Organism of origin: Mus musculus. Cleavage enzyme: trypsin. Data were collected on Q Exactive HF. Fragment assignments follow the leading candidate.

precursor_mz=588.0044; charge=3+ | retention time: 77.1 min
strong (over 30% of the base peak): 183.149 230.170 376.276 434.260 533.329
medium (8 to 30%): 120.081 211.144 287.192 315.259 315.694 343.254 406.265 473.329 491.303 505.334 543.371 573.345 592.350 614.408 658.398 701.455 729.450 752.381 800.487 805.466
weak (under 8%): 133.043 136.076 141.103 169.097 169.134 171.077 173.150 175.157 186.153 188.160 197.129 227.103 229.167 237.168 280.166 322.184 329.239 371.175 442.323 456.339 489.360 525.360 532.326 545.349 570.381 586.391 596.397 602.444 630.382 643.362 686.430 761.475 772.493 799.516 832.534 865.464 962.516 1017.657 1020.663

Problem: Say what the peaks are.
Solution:
y1	376.276
y2	491.303
y3	592.350
y4	752.381
y5	865.464
y6	962.516
b1	287.192
b2	434.260
b3	533.329
b4	630.382
b5	729.450
b6	800.487
a2	406.265
a3	505.334
a5	701.455
a6	772.493
AP-28 internal	141.103
AP internal	169.097
VP-28 internal	169.134
PI-28 internal	183.149
VP internal	197.129
PI internal	211.144
PIC[+57.0215] internal	371.175
imm(F)	120.081
imm(C(cam))	133.043
tag ion	230.170

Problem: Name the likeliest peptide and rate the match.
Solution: [+229.1629]-GFVPVAPIC[+57.0215]TDK[+229.1629]
Est. probability: 99%

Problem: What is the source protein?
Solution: Putative protein-lysine deacylase ABHD14B (Abhd14b, Q8VCR7), residues 130 to 141.

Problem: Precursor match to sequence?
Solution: Using the theoretical m/z of 588.0040, one obtains an error of +0.7 ppm.

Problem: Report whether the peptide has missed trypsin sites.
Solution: No missed sites.

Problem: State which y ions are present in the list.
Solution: y1, y2, y3, y4, y5 and y6.